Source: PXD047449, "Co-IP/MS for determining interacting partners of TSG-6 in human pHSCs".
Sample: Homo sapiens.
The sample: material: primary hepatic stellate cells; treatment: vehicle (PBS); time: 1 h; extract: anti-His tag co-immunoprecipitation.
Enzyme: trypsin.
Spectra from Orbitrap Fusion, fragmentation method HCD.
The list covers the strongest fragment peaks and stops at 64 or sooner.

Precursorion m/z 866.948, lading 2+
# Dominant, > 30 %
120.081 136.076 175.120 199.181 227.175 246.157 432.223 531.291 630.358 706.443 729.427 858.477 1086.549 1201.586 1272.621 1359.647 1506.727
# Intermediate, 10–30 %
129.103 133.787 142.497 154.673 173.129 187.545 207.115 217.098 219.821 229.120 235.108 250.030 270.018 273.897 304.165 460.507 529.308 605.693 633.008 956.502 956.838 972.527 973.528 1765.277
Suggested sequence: LLFSADNNEVVVGAER, almost certain
Mods: none
Molecular formula: C75H121N21O26
Theoretical neutral mass: 1731.8792 Da
Matched intensity: 71%
Bonds covered: 13 of 15
Protein match: Delta-sarcoglycan (SGCD, Q92629)
Precursor neutral mass: 1731.881 Da
Order not fixed by the main ion series: G13-A14
Assigned peaks: b2 227.175; y13 1359.647; a2 199.181; y4 432.223; y6 630.358; y10 1086.549; imm F 120.081; y5 531.291; y11 1201.586; y12 1272.621; y7 729.427; y8 858.477; y1 175.120; y14 1506.727; y9 M+1 973.528; y9 972.527; int(FS-CO) 207.115; int(EV) 229.120; int(FS) 235.108; y2 304.165; int(FS-H2O) 217.098